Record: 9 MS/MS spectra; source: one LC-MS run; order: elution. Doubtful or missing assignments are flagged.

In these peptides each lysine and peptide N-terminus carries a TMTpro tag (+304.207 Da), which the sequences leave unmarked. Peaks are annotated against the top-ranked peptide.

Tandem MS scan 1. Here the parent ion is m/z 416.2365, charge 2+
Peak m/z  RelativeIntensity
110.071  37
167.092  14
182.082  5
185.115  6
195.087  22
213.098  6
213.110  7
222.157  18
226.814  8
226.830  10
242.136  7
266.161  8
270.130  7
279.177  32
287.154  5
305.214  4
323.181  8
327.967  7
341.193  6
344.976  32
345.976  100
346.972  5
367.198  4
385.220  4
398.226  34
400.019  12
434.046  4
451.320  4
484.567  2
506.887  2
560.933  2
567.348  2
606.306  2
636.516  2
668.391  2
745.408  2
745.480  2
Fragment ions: nothing assigned
Peptide: unassigned

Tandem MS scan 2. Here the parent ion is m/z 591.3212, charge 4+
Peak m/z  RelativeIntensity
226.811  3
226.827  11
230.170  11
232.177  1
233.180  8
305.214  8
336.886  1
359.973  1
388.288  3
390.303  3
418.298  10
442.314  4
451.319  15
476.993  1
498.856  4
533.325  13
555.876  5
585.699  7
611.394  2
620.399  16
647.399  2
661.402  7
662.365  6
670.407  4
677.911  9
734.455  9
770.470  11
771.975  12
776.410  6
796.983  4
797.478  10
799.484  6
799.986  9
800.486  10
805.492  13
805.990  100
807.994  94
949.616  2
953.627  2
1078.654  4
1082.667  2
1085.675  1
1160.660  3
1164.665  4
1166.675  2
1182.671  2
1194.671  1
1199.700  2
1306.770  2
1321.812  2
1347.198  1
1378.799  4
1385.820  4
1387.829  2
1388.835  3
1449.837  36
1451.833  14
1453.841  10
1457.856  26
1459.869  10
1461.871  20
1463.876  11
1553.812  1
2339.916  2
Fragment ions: nothing assigned
Peptide: unknown

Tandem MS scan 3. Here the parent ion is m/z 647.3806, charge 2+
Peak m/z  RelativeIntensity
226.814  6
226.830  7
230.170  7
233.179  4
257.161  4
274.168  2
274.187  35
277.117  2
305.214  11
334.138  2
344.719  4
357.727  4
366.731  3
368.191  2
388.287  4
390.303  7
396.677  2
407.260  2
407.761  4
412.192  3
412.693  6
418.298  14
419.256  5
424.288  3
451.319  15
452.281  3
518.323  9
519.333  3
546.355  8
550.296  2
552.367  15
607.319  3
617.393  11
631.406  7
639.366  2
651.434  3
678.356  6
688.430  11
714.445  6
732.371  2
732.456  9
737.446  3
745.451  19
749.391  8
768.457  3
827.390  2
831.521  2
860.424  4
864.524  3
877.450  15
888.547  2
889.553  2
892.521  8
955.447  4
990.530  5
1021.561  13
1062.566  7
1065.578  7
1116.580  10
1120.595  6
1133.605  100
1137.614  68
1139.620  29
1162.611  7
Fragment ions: {"257.161": "y2-17", "274.187": "y2", "305.214": "tag ion", "390.303": "a1", "418.298": "b1", "546.355": "b2", "617.393": "b3", "688.430": "b4", "745.451": "b5", "864.524": "a6", "892.521": "b6"}
Peptide: LQAAGFQVR
P(correct): 80%
Also possible: another sequence or form - 20%

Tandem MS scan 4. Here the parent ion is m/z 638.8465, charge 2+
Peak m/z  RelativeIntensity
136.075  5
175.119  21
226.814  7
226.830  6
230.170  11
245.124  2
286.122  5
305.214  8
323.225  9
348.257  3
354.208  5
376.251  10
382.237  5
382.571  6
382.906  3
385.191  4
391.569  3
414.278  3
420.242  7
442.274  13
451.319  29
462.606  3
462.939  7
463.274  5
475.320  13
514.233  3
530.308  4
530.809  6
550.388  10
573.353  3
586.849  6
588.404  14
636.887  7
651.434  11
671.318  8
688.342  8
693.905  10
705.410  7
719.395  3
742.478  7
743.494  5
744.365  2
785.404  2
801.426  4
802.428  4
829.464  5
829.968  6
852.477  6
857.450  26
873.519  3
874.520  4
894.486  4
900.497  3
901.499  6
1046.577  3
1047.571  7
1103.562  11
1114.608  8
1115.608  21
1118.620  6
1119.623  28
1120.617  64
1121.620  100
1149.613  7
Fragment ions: {"136.075": "immonium Y", "175.119": "y1", "245.124": "y2-17", "305.214": "tag ion", "420.242": "b1", "705.410": "b4", "744.365": "y6", "852.477": "b5", "857.450": "y7"}
Peptide: DLATFYSR
P(correct): 80%
Also possible: another sequence or form - 20%
Further peaks fit a co-eluting peptide: AVLPGMVER/2 at m/z 638.37, with b2 475.320, b3 588.404, y6 688.342, b5 742.478, y7 801.426, b6 873.519, y8 900.497

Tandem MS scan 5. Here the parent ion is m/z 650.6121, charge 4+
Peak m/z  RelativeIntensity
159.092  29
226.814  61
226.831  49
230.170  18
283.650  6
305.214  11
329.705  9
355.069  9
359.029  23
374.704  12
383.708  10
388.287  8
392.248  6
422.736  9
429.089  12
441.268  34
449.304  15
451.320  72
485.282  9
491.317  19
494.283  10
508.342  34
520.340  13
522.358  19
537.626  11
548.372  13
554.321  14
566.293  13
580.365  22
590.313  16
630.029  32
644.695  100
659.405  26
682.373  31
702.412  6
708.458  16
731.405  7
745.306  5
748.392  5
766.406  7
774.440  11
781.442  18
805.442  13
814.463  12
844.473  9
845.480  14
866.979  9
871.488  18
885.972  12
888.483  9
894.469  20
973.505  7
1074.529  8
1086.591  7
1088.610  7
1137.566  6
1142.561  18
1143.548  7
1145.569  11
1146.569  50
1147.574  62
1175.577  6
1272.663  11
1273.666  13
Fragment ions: nothing assigned
Peptide: unassigned
Part of the spectrum fits: NM(ox)VTQWGFSEK/3 at m/z 651.01, with y1 451.320, b2 566.293, y2 580.365, b4 766.406, y4 814.463, y5 871.488, b5 894.469, b7 1137.566

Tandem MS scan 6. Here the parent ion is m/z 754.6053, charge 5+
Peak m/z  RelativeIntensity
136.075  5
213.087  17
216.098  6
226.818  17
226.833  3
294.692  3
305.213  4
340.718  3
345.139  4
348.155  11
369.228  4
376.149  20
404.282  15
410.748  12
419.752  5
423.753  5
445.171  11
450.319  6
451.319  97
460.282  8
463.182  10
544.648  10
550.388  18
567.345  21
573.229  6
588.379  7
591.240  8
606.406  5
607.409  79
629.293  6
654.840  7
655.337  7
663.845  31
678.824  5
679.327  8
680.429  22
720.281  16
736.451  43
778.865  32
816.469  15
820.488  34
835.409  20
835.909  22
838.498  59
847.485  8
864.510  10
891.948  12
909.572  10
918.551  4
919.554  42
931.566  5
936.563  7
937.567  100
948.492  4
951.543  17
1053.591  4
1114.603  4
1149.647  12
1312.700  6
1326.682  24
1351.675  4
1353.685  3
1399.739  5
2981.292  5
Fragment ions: {"294.692": "y2^2", "305.213": "tag ion", "451.319": "y1", "544.648": "y12^3", "588.379": "y2", "629.293": "b10^2", "678.824": "b11^2", "679.327": "b11^2 iso1", "778.865": "b13^2", "816.469": "y12^2", "835.409": "b14^2", "835.909": "b14^2 iso1", "891.948": "b15^2", "931.566": "y5", "948.492": "b16^2"}
Peptide: AQDNGESHGGVAEILIQNPPAHLGQPVFHK
P(correct): 90%
Also possible: none found
Formula: C155[13C]14H264N44[15N]4O49
Monoisotopic mass: 3767.9993 Da
Bonds covered: 10 of 29
Protein: Chorismate synthase (aroC, Q6MHP7)
Location: 204-233
Further peaks fit a co-eluting peptide: VYLGTVPDYSQEGVK/3 at m/z 755.09, with y2 550.388, b2 567.345, y3 607.409, b3 680.429, y4 736.451, b5 838.498, y5 864.510, b6 937.567, y6 951.543, y7 1114.603, b8 1149.647, b9 1312.700, y9 1326.682, b10 1399.739

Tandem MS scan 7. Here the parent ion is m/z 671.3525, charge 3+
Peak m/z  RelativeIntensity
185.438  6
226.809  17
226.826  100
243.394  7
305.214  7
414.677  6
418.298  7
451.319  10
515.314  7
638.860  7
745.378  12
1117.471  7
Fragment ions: nothing assigned
Peptide: no reliable match

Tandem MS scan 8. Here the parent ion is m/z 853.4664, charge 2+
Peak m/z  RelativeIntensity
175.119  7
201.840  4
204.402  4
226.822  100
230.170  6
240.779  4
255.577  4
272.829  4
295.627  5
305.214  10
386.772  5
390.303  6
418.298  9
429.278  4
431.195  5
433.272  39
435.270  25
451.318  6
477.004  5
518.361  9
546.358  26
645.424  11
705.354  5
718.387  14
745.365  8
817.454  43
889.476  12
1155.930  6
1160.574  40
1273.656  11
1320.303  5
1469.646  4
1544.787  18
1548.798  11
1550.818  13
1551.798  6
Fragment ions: {"175.119": "y1", "305.214": "tag ion", "433.272": "b1", "435.270": "y3", "518.361": "a2", "546.358": "b2", "718.387": "y6", "817.454": "y7", "889.476": "b5", "1160.574": "y10", "1273.656": "y11"}
Peptide: QIPMDVPADFLR
P(correct): 95%
Also possible: none found
Formula: C71[13C]7H125N17[15N]2O21S
Monoisotopic mass: 1704.9194 Da
Bonds covered: 6 of 11
Protein: Haem-binding uptake Tiki superfamily ChaN domain-containing protein (Bd2106, Q6MLA7)
Location: 418-429

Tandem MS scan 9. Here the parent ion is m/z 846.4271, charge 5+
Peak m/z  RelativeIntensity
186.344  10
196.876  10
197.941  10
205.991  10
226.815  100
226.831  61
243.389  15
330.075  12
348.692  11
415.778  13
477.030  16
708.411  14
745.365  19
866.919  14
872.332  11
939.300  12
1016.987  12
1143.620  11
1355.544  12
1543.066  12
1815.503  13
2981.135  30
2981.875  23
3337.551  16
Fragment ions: nothing assigned
Peptide: no peptide assigned

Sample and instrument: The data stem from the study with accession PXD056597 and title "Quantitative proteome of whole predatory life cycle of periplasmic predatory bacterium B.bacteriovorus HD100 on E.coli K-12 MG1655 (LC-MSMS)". This one is from Bdellovibrio bacteriovorus HD100. The sample: strain: HD100 and K-12 MG1655; material: cell pellet; genotype: wild type; medium: Ca/HEPES buffer. The peptides result from digestion with trypsin. Instrument | Orbitrap Fusion Lumos.